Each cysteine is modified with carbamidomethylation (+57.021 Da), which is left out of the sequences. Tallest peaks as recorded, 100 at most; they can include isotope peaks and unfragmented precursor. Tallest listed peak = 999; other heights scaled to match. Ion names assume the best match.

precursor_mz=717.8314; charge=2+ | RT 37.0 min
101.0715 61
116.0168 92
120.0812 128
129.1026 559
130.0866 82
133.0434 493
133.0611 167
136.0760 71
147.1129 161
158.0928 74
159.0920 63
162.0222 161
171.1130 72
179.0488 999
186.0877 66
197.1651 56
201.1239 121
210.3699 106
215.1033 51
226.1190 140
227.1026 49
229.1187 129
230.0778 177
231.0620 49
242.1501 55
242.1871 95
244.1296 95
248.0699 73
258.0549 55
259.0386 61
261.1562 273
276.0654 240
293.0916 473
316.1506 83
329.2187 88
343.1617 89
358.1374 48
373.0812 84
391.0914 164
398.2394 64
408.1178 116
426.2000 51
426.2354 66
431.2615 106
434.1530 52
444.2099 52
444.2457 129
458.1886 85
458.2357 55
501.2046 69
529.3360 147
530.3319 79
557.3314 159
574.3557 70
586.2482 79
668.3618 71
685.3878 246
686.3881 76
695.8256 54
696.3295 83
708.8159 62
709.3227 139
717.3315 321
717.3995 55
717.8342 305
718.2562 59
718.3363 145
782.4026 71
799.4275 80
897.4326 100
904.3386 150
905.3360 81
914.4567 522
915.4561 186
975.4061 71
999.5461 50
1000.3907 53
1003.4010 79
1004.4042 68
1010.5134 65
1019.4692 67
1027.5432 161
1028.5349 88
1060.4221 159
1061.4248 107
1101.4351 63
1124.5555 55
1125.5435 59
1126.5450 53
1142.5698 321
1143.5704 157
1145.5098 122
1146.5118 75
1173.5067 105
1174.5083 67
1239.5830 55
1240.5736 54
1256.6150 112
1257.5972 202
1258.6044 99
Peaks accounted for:
ion	m/z
y1 +C	179.0488
y2 +N	293.0916
y3 +D	408.1178
b2 +KI	242.1871
b3 +S	329.2187
b4 +D	444.2457
b5 +L	557.3314
b6 +Q	685.3878
b7 +N	799.4275
b8 +D	914.4567
b9 +L	1027.5432
b10 +D	1142.5698
b11 +N	1256.6150
y2-NH3	276.0654
y3-NH3	391.0914
b4-H2O	426.2354
b6-NH3	668.3618
b7-NH3	782.4026
b8-NH3	897.4326
b9-NH3	1010.5134
b10-H2O	1124.5555
b10-NH3	1125.5435
b11-NH3	1239.5830
a5	529.3360
a9	999.5461
p-NH3++	709.3227
p++	717.8342
internal-IS	201.1239
internal-DL	229.1187
internal-ND	230.0778
internal-LQ	242.1501
internal-ISD	316.1506
internal-NDL	343.1617
internal-QND	358.1374
internal-SDLQ	444.2099
internal-NDLD	458.1886
immonium Q	101.0715
immonium C(cam)	133.0434
b6 iso1	686.3881
p++ iso1	718.3363
b8 iso1	915.4561
b10-NH3 iso1	1126.5450
b10 iso1	1143.5704
Assignment: KISDLQNDLDNC (very strong)
Modified residues: only the fixed ones
Calculated mass: 1433.6457 Da
Precursor error: +1.8 ppm
Cleavages seen: 10 of 11
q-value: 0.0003
From protein: Major antigen-like (LOC116302485, A0A6P8ILG1)
Location: 2488-2499
Neutral mass: 1433.648 Da

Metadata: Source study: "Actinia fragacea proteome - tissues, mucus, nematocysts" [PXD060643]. Taxonomy: Actinia fragacea. Experimental condition: extract: SDT buffer protein extract, trypsin digest. The protein sample was treated with trypsin for digestion. MS2 spectra: HCD, acquired on Q Exactive HF.